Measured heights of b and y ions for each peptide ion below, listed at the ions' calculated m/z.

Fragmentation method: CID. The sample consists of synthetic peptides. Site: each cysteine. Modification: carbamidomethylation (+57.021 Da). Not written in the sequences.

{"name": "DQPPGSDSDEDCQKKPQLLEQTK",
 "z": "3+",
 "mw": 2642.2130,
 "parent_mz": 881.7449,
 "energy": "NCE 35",
 "mass": [309.68, 341.15, 366.22, 376.22, 430.25, 438.20, 495.22, 505.26, 582.25, 606.87, 618.35, 697.28, 731.43, 750.91, 780.30, 784.31, 808.43, 844.35, 859.49, 872.95, 899.34, 956.54, 956.90, 973.98, 1013.44, 1028.38, 1031.49, 1069.99, 1084.64, 1103.52, 1134.51, 1143.41, 1152.04, 1200.57, 1249.06, 1264.60, 1303.44, 1340.79, 1500.82, 1559.59, 1615.85, 1784.74, 1946.95],
 "rel": [1, 1, 1, 1, 1, 1, 1, 1, 1, 1, 2, 3, 1, 9, 1, 1, 4, 8, 2, 7, 1, 8, 8, 11, 1, 1, 3, 1, 1, 5, 1, 3, 50, 100, 1, 1, 1, 1, 1, 1, 1, 1, 1],
 "ann": ["y5^2", "b3", "y6^2", "y3", "y7^2", "b4", "b5", "y4", "b6", "y10^2", "y5", "b7", "y6", "y12^2", "b14^2", "b8", "y13^2", "b15^2", "y7", "y14^2", "b9", "y8", "b17^2", "y16^2", "b18^2", "b10", "y17^2", "b19^2", "y9", "y19^2", "b20^2", "b11", "y20^2", "y21^2", "b22^2", "y22^2", "b12", "y11", "y12", "b14", "y13", "b16", "y16"]}

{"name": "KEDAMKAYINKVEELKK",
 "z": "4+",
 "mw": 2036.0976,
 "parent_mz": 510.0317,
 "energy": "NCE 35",
 "mass": [147.11, 187.09, 216.13, 235.12, 249.15, 258.14, 259.17, 275.21, 288.13, 313.15, 323.69, 352.18, 367.56, 373.17, 373.23, 388.29, 421.92, 431.56, 437.27, 444.21, 445.59, 464.58, 469.23, 494.30, 517.33, 525.77, 531.97, 550.61, 550.84, 575.25, 582.79, 588.31, 593.99, 632.37, 646.38, 646.84, 667.89, 696.37, 703.34, 731.94, 745.45, 760.89, 774.38, 797.46, 825.41, 832.97, 873.54, 881.96, 890.49, 937.44, 987.58, 1050.53, 1100.67, 1164.57, 1263.73, 1292.67, 1391.74],
 "rel": [4, 1, 1, 7, 2, 4, 2, 3, 1, 1, 1, 1, 1, 53, 53, 24, 8, 3, 7, 5, 41, 30, 11, 14, 13, 7, 3, 45, 45, 29, 17, 26, 24, 88, 77, 77, 100, 7, 28, 15, 22, 7, 3, 1, 8, 1, 30, 62, 4, 1, 2, 2, 1, 2, 1, 1, 1],
 "ann": ["y1", "b3^2", "y5^3", "b6^3", "y6^3", "b2", "y4^2", "y2", "b5^2", "b8^3", "y5^2", "b6^2", "y9^3", "b3", "y6^2", "y3", "y10^3", "b11^3", "y7^2", "b4", "y11^3", "b12^3", "b8^2", "y8^2", "y4", "b9^2", "y13^3", "b14^3", "y9^2", "b5", "b10^2", "b15^3", "y15^3", "y10^2", "y5", "b11^2", "y11^2", "b12^2", "b6", "y12^2", "y6", "b13^2", "b7", "y13^2", "b14^2", "y14^2", "y7", "b15^2", "y15^2", "b8", "y8", "b9", "y9", "b10", "y10", "b11", "b12"]}

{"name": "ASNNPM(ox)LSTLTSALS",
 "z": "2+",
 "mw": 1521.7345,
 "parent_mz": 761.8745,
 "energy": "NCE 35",
 "mass": [219.13, 273.12, 290.17, 377.20, 387.16, 478.25, 484.22, 591.33, 631.25, 692.38, 744.33, 779.41, 831.37, 892.50, 932.41, 1039.53, 1045.50, 1136.59, 1146.55, 1233.58, 1250.63, 1304.62],
 "rel": [1, 1, 3, 3, 5, 6, 3, 5, 16, 9, 100, 11, 8, 3, 4, 1, 8, 5, 9, 5, 1, 11],
 "ann": ["y2", "b3", "y3", "y4", "b4", "y5", "b5", "y6", "b6", "y7", "b7", "y8", "b8", "y9", "b9", "y10", "b10", "y11", "b11", "b12", "y12", "b13"]}

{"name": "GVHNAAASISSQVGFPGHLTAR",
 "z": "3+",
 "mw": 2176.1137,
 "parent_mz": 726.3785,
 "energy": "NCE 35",
 "mass": [240.12, 246.16, 275.64, 294.16, 299.18, 311.16, 327.69, 347.20, 354.67, 376.21, 408.20, 411.22, 449.75, 454.73, 460.29, 478.26, 479.24, 498.25, 527.79, 550.27, 562.28, 591.82, 597.35, 611.81, 621.31, 635.34, 640.32, 654.37, 678.85, 708.34, 735.40, 751.42, 762.38, 778.91, 790.89, 814.43, 821.43, 849.95, 859.42, 885.47, 898.49, 908.46, 915.97, 942.49, 955.51, 966.49, 995.49, 1002.01, 1011.02, 1054.58, 1060.55, 1123.55, 1182.64, 1222.62, 1269.67, 1279.64, 1356.70, 1426.71, 1469.79, 1556.82, 1580.78],
 "rel": [1, 1, 1, 9, 5, 1, 1, 8, 2, 20, 5, 3, 10, 4, 9, 12, 17, 2, 10, 10, 6, 3, 7, 14, 12, 6, 7, 9, 10, 24, 4, 100, 1, 19, 1, 32, 10, 45, 6, 29, 19, 7, 4, 58, 78, 5, 3, 3, 5, 20, 1, 6, 3, 6, 2, 3, 3, 6, 1, 1, 1],
 "ann": ["b5^2", "y2", "b6^2", "b3", "y5^2", "b7^2", "y6^2", "y3", "b8^2", "y7^2", "b4", "b9^2", "y8^2", "b10^2", "y4", "y9^2", "b5", "b11^2", "y10^2", "b6", "b12^2", "y11^2", "y5", "b13^2", "b7", "y12^2", "b14^2", "y6", "y13^2", "b8", "y14^2", "y7", "b16^2", "y15^2", "b17^2", "y16^2", "b9", "y17^2", "b18^2", "y18^2", "y8", "b10", "b19^2", "y19^2", "y9", "b20^2", "b11", "b21^2", "y20^2", "y10", "y21^2", "b12", "y11", "b13", "y12", "b14", "y13", "b15", "y14", "y15", "b17"]}